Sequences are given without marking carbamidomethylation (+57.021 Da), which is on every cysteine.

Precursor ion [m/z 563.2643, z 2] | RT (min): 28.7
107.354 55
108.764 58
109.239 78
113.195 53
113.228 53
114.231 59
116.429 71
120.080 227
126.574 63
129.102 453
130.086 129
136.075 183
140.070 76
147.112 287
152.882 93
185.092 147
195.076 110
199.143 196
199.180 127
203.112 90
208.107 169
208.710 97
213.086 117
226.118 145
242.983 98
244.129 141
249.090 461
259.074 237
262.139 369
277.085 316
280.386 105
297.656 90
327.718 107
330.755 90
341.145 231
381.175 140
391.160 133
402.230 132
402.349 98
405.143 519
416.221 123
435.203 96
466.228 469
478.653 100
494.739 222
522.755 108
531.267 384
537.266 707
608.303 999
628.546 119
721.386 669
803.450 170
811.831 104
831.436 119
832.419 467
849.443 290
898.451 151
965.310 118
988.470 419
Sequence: M(+15.99)EQLAAGFDK
ID confidence: 0.99
Alternatives: none close
Chemical formula: C48H76N12O17S
Share of listed intensity explained: 64%
Backbone bonds with an ion: 7 of 9
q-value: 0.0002
Organism: Flavobacterium johnsoniae
Observed mass: 1124.514 Da
Peak labels: imm F = 120.080; y1-H2O = 129.102; y1-NH3 = 130.086; y1 = 147.112; b2-CH4SO = 213.086; y2-H2O = 244.129; a2 = 249.090; b2-H2O = 259.074; y2 = 262.139; b2 = 277.085; b3-CH4SO = 341.145; internal AGFD = 391.160; b3 = 405.143; y8-H2O++ = 416.221; y4 = 466.228; parent-CH4SO++ = 531.267; y5 = 537.266; y6 = 608.303; y7 = 721.386; y8-H2O = 831.436; y8-NH3 = 832.419; y8 = 849.443

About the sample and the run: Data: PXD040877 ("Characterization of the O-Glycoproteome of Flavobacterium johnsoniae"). The sample was sourced from Flavobacterium johnsoniae UW101. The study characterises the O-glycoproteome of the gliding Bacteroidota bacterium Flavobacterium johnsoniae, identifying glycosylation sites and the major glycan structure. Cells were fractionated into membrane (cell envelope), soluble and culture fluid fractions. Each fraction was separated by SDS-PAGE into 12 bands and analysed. Conditions of this sample: strain: UW101; extract: SDS-PAGE gel bands, trypsin digest. Proteolysis: trypsin. These spectra were measured on Orbitrap Fusion Lumos.